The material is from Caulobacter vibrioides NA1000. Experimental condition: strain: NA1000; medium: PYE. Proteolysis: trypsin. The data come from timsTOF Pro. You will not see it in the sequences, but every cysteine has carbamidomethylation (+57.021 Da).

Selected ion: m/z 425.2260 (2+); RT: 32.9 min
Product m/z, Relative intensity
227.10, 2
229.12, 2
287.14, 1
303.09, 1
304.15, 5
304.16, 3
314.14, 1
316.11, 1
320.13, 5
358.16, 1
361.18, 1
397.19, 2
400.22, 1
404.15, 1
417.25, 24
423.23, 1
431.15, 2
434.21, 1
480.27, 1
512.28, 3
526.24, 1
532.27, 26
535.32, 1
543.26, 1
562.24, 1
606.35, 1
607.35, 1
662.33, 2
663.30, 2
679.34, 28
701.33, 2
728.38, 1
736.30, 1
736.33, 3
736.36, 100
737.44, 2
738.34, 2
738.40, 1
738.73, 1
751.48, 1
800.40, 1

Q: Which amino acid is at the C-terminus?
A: Arginine (R).

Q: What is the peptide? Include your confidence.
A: IGFDLER, probability 0.99

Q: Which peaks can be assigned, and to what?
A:
304.16,y2+
417.25,y3+
532.27,y4+
679.34,y5+
736.36,y6+
287.14,y2-NH3+
400.22,y3-NH3+
662.33,y5-NH3+
229.12,int(DL)
320.13,int(GFD)
358.16,int(DLE)